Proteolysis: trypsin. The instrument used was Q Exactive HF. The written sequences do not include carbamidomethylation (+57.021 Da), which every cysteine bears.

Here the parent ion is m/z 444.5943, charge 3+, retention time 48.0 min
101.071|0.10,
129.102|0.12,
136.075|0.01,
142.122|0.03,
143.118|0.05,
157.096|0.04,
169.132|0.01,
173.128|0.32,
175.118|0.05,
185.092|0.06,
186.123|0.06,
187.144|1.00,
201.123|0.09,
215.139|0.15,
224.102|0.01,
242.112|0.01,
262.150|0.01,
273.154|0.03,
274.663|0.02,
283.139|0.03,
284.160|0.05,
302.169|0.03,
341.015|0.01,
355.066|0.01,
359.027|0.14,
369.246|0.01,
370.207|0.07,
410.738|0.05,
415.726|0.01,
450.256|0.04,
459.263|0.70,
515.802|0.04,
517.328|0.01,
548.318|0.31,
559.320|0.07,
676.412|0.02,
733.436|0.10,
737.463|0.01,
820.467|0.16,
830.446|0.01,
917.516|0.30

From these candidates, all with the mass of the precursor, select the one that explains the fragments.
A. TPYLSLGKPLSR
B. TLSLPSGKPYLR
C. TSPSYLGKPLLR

Answer: B
How many b and y ions match? 2 for A, 13 for B and 1 for C.

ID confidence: 99%
Peak assignments:
ion	m/z
y1	175.118
y4	548.318
y4++	274.663
y5	676.412
y6	733.436
y7	820.467
y7++	410.738
y8	917.516
y8++	459.263
y9++	515.802
y10++	559.320
b2	215.139
b3	302.169
y8-H2O++	450.256
b3-H2O	284.160
a2	187.144
int PS-CO	157.096
int LS-CO	173.128
int PS	185.092
int GK	186.123
int LS	201.123
int PSG-H2O	224.102
int PSG	242.112
int SGK	273.154
int PSGK	370.207
Imm-Y	136.075